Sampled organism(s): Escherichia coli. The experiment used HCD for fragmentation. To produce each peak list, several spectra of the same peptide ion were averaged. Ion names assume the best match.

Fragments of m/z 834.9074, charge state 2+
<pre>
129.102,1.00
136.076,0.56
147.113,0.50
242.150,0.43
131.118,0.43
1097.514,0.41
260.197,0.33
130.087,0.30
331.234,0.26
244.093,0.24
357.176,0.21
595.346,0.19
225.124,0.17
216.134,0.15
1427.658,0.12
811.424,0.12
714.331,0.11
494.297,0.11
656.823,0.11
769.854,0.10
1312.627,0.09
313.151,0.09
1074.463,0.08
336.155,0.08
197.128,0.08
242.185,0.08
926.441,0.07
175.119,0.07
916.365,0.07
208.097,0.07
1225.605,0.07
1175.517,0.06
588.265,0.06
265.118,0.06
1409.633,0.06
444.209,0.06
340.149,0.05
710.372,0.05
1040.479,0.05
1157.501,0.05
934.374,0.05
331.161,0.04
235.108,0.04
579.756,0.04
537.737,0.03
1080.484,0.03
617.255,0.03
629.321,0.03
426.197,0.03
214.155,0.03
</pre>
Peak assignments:
* 147.113 = y1
* 260.197 = y2
* 331.234 = y3
* 494.297 = y4
* 595.346 = y5
* 710.372 = y6
* 811.424 = y7
* 926.441 = y8
* 1040.479 = y9
* 1097.514 = y10
* 1225.605 = y11
* 1312.627 = y12
* 656.823 = y12++
* 1427.658 = y13
* 714.331 = y13++
* 242.150 = b2
* 357.176 = b3
* 444.209 = b4
* 629.321 = b6
* 1074.463 = b10
* 537.737 = b10++
* 1175.517 = b11
* 588.265 = b11++
* 1409.633 = b13
* 129.102 = y1-H2O
* 130.087 = y1-NH3
* 242.185 = y2-H2O
* 1080.484 = y10-NH3
* 769.854 = y14-NH3++
* 225.124 = b2-NH3
* 340.149 = b3-NH3
* 426.197 = b4-H2O
* 1157.501 = b11-H2O
* 579.756 = b11-NH3++
* 214.155 = a2
* 216.134 = int(SK)
* 235.108 = int(YA)
* 244.093 = int(QD)
* 265.118 = int(TY)
* 313.151 = int(DSK-H2O)
* 331.161 = int(DSK)
* 336.155 = int(TYA)
* 136.076 = immonium Y
First choice: LQDSKGNDTDTYALK
ID confidence: 99%
Monoisotopic mass: 1667.8002 Da
Bonds covered: 13 of 14
Taxon: Escherichia coli